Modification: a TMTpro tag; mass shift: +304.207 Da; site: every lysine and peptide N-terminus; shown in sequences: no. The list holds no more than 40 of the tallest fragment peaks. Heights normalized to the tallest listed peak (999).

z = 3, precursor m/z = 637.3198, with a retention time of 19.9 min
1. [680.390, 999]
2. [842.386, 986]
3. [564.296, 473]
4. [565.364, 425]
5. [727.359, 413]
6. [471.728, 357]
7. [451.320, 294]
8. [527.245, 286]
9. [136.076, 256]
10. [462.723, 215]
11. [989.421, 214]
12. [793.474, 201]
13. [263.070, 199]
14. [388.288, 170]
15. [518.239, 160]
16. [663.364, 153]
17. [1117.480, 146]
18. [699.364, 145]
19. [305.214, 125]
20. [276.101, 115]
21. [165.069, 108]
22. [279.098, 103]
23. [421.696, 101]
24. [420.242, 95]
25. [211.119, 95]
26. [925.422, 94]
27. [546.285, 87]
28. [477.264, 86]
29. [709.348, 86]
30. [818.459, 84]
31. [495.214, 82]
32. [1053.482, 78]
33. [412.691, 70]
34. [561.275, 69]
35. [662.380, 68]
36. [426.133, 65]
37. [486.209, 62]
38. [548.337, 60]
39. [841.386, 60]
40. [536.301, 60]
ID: DGSYDM[Oxidation]QIDNK (firm, 99%)
Molecular formula: C68[13C]14H130N16[15N]4O29S
Mass error: -0.5 ppm
Explained intensity: 76%
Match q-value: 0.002
Taxon: Mus musculus
Order not shown by the fragments: none
Peak assignments: 680.39 is y3, 842.39 is b5, 564.30 is b3, 565.36 is y2, 727.36 is b4, 451.32 is y1, 136.08 is imm. Y, 989.42 is b6, 793.47 is y4, 263.07 is internal DM[Oxidation], 663.36 is y3-NH3, 1117.48 is b7, 699.36 is a4, 305.21 is whole tag, 276.10 is internal M[Oxidation]Q, 279.10 is internal YD, 420.24 is b1, 925.42 is b6-CH4SO, 546.29 is b3-H2O, 477.26 is b2, 709.35 is b4-H2O, 1053.48 is b7-CH4SO, 662.38 is y3-H2O, 426.13 is internal YDM[Oxidation], 548.34 is y2-NH3, 536.30 is a3

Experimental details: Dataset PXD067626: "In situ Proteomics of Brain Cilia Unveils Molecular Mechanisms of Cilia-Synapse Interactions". The biological material was derived from Mus musculus. Conditions of this sample: extract: streptavidin-enriched biotinylated proteins; fraction: fraction 4. The protein sample was treated with trypsin for digestion. Precursor fragmentation: HCD.